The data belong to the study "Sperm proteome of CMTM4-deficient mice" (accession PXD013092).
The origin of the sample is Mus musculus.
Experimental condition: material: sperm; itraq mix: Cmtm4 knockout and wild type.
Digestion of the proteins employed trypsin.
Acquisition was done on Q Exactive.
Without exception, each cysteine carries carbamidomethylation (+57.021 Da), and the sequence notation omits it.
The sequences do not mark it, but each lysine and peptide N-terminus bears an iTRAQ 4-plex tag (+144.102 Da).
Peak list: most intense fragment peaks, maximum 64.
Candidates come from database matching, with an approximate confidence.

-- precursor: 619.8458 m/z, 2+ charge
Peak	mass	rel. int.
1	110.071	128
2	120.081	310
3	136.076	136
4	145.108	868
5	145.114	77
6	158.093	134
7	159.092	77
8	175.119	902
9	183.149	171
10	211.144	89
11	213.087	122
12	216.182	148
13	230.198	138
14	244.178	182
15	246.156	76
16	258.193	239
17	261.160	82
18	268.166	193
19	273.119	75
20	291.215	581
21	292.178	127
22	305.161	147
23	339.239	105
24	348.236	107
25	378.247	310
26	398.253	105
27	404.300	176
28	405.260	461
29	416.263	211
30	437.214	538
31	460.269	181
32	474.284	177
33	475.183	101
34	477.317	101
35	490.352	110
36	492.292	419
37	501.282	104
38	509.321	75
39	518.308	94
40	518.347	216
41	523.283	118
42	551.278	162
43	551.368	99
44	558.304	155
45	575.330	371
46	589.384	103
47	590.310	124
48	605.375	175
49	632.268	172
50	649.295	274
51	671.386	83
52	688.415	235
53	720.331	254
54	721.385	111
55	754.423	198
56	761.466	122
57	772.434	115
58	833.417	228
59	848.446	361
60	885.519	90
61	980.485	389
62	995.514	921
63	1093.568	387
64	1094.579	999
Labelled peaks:
120.081: immonium F
145.108: intact tag
158.093: y1-NH3
175.119: y1
216.182: a1
244.178: b1
268.166: IGP internal
305.161: y2-NH3
501.282: y4-NH3
518.308: y4
523.283: a3
551.278: b3
558.304: y5-NH3
575.330: y5
671.386: y6-NH3
688.415: y6
721.385: b5
848.446: y7
995.514: y8
Interpretation: VFCIGPVFR (0.99)
Modified residues: only the fixed ones; Molecular formula: C56[13C]3H91N14[15N]O12S; Calculated monoisotopic mass: 1237.6763 Da; Explained intensity: 38%; Backbone bonds with an ion: 6 of 8; Organism: Mus musculus; Stretches of unproven order: P6-F8